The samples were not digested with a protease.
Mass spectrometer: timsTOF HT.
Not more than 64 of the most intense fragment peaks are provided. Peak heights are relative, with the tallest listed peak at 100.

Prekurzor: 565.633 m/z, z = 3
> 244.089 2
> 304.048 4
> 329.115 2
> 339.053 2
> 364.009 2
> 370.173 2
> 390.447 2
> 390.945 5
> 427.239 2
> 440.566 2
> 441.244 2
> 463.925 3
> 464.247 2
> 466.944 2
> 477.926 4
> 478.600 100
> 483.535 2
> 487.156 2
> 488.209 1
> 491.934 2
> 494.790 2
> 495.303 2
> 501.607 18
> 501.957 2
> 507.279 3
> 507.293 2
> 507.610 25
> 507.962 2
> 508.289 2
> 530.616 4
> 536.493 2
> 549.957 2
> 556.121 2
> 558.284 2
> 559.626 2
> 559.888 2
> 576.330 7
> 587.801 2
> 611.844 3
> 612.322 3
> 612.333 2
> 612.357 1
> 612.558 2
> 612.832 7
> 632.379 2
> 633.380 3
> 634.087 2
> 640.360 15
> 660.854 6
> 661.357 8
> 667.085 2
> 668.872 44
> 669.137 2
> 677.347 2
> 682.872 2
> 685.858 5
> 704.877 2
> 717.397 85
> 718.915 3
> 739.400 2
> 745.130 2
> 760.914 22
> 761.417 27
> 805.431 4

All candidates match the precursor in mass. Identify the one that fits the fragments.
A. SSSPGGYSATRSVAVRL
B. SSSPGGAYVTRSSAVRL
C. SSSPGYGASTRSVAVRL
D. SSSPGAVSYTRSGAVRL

Best fit: B

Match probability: 0.99
Fragment assignments: 478.600 (y14+++), 507.610 (y15+++), 559.626 (precursor-H2O+++), 576.330 (y10++), 611.844 (y11++), 632.379 (y6), 640.360 (y12++), 668.872 (y13++), 717.397 (y14++), 760.914 (y15++), 761.417 (y15++ isotope)